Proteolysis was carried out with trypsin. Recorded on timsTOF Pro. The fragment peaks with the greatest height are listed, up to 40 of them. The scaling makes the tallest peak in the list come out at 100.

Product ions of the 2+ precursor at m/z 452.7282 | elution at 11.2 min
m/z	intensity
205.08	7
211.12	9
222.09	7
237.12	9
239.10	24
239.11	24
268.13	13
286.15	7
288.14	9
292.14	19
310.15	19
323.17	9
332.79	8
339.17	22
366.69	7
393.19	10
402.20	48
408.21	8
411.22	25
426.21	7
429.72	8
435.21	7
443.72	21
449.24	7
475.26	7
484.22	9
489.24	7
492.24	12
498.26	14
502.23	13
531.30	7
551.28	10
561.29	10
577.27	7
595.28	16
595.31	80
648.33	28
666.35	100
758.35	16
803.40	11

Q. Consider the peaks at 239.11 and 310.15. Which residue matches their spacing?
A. The two peaks differ by 71.04; this matches alanine (A), residue mass 71.04.

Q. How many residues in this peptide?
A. It has 8 residues.

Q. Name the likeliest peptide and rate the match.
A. THAPSTYK
Confidence: very strong, 99%

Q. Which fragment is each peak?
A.
666.35,y6
595.31,y5
402.20,y7²⁺
648.33,y6-H2O
411.22,y3
239.11,b2
443.72,parent-H2O²⁺
292.14,b3-H2O
310.15,b3
758.35,b7
595.28,b6
498.26,y4
803.40,y7
211.12,a2
577.27,b6-H2O

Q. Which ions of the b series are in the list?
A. b2, b3, b6 and b7.

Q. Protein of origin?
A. Xanthine dehydrogenase large subunit (CCNA_02701, A0A0H3CAI4), residues 686 to 693.